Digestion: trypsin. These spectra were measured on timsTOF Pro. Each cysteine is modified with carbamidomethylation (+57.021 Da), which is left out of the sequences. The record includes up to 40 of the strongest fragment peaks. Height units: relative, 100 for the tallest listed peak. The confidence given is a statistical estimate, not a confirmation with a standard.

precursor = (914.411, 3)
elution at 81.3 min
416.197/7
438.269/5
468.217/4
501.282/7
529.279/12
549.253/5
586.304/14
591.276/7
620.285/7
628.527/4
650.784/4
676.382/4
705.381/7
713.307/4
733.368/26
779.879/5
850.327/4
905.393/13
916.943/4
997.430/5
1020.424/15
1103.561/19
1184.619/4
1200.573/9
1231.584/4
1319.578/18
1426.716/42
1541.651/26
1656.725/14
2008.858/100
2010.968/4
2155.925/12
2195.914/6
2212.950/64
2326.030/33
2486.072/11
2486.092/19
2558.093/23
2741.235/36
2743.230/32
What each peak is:
  591.276 y4+
  905.393 y8+
  1020.424 y9+
  1541.651 y13+
  2008.858 y18+
  2155.925 y19+
  2212.950 y20+
  2326.030 y21+
  2486.072 y22+
  416.197 b4+
  529.279 b5+
  586.304 b6+
  733.368 b7+
  1200.573 b12+
  2195.914 y20-NH3+
  501.282 a5+
  2741.235 p+
  468.217 internal-PANAN
Leading candidate: LAACLGFPANANPFNYDGAADFCHK
Conf.: 0.90
PTMs: only the fixed ones
Intensity explained: 63%
Cleavages seen: 9 of 24